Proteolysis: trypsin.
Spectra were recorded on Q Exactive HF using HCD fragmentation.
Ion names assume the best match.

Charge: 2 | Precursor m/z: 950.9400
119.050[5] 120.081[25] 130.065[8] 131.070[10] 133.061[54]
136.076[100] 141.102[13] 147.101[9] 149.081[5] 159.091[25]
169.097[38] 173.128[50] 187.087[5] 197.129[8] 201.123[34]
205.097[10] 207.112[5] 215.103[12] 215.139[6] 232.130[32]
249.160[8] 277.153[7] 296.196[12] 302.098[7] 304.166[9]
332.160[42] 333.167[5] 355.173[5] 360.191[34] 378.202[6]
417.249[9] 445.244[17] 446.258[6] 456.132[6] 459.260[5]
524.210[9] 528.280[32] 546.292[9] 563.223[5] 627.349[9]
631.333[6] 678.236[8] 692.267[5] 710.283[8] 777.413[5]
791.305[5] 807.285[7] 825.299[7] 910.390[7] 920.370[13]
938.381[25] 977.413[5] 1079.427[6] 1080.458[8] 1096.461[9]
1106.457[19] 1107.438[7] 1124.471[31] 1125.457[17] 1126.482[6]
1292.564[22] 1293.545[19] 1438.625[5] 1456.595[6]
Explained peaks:
y1 +N: 133.061
y2 +V: 232.130
y4 +LT: 446.258
y7 +PAY: 777.413
b2 +FG: 205.097
b5 +FGD: 524.210
b7 +GE: 710.283
b8 +D: 825.299
b9 +I: 938.381
b10 +W: 1124.471
b12 +PA: 1292.564
y2-NH3: 215.103
b2-H2O: 187.087
b6-H2O: 563.223
b7-H2O: 692.267
b8-H2O: 807.285
b9-H2O: 920.370
b10-H2O: 1106.457
a9: 910.390
PA-CO internal: 141.102
PA internal: 169.097
TV-CO internal: 173.128
LT-H2O internal: 197.129
TV internal: 201.123
LT internal: 215.139
YL-CO internal: 249.160
YL internal: 277.153
DGE internal: 302.098
PAY internal: 332.160
WPA internal: 355.173
YLT-H2O internal: 360.191
YLT internal: 378.202
PAYL internal: 445.244
PAYLT internal: 546.292
Imm-F: 120.081
Imm-Y: 136.076
Imm-W: 159.091
Shortlist:
1) FGFGDGEDIWPAYLTVN: near certain, 99%
Modified residues: none
Elemental formula: C90H121N19O27
Theoretical neutral mass: 1899.8679 Da
Precursor mass error: -1.3 ppm
Precursor neutral mass: 1899.865 Da
Cleavage: one end was not made by the enzyme